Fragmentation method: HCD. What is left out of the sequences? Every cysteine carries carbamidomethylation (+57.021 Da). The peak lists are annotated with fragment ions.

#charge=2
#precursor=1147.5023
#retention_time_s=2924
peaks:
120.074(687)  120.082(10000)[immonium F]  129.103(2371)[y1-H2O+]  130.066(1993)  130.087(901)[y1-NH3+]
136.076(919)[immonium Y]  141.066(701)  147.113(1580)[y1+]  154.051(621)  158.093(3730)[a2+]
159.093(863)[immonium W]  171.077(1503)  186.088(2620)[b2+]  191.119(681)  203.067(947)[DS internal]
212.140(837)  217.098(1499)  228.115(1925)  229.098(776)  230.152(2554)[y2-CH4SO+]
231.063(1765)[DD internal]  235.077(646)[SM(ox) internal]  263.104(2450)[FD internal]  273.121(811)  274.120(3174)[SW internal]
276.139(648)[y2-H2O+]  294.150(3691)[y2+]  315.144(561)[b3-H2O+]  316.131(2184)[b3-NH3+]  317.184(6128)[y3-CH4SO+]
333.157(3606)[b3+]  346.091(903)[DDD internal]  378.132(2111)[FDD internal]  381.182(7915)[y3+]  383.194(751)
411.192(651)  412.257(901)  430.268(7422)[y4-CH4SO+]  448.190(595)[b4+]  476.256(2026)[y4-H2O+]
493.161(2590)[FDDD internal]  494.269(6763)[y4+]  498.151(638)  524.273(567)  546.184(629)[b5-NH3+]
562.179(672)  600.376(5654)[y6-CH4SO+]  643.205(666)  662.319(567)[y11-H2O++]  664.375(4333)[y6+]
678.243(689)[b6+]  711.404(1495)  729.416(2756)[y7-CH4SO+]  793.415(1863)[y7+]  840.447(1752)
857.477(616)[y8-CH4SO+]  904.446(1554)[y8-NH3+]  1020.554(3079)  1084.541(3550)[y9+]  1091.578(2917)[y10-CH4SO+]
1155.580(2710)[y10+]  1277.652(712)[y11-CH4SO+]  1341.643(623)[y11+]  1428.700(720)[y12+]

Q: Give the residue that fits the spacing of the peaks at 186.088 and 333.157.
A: The separation is 147.069, consistent with phenylalanine (F) at residue mass 147.068.

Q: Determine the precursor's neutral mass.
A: Subtract 1.00728 from the m/z and multiply the result by 2: 2292.990 Da.

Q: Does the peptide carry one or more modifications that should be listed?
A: Reportable modification: yes; oxidation on M19.

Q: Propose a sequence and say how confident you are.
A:
* NAFDDDSTSWAYQEGILSM(ox)K: confident, 99%

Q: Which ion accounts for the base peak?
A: The annotation at m/z 120.082 is immonium F, which stands for the immonium ion of phenylalanine.

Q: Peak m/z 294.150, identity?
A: m/z 294.150 = y2+; the last 2 residues (MK), charge 1+.